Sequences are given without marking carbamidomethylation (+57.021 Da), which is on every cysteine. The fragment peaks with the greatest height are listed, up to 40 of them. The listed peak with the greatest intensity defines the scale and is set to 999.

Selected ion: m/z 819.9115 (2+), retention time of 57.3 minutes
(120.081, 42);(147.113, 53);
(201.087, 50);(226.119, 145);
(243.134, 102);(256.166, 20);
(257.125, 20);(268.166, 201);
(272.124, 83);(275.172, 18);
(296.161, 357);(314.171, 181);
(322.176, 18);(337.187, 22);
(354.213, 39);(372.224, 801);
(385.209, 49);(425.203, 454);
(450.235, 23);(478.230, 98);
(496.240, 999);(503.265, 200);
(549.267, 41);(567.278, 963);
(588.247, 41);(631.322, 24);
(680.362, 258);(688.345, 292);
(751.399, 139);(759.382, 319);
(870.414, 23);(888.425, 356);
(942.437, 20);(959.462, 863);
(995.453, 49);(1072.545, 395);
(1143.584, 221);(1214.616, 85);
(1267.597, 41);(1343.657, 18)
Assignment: [-17.0265]-QAIEAAIAEAGQMPQK
Certainty: firm
Theoretical neutral mass: 1637.8083 Da | Mass error: +0.1 ppm | Bond coverage: 13 of 15 | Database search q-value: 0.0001 | From protein: Sll2002 protein (sll2002, P73680) | Residues: 60-75 | Protein's organism: Synechocystis sp. | Neutral mass: 1637.808 Da
Explained peaks: 147.113 y1+ | 201.087 EA internal | 226.119 PQ internal | 243.134 IE internal | 256.166 AAI internal | 257.125 AGQ internal | 268.166 a3+ | 272.124 EAA internal | 275.172 y2+ | 296.161 b3+ | 314.171 AIE internal | 354.213 y3-H2O+ | 372.224 y3+ | 385.209 AIEA internal | 425.203 b4+ | 478.230 b5-H2O+ | 496.240 b5+ | 503.265 y4+ | 549.267 b6-H2O+ | 567.278 b6+ | 631.322 y5+ | 680.362 b7+ | 688.345 y6+ | 751.399 b8+ | 759.382 y7+ | 870.414 y8-H2O+ | 888.425 y8+ | 942.437 y9-NH3+ | 959.462 y9+ | 1072.545 y10+ | 1143.584 y11+ | 1214.616 y12+ | 1267.597 b13+ | 1343.657 y13+

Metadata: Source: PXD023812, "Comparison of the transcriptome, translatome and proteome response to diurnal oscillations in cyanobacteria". Organism of origin: Synechocystis sp. PCC 6803 substr. GT-I. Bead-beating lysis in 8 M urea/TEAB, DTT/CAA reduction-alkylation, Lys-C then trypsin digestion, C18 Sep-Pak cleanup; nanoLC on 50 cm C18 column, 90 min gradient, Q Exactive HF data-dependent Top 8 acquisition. Conditions of this sample: strain: PCC 6803 substrain GT-I; material: cells; medium: BG-11; setting: turbidostat photobioreactor, artificial day-night light regime, 7% CO2. The digestion used trypsin. Recorded with HCD fragmentation (instrument: Q Exactive HF).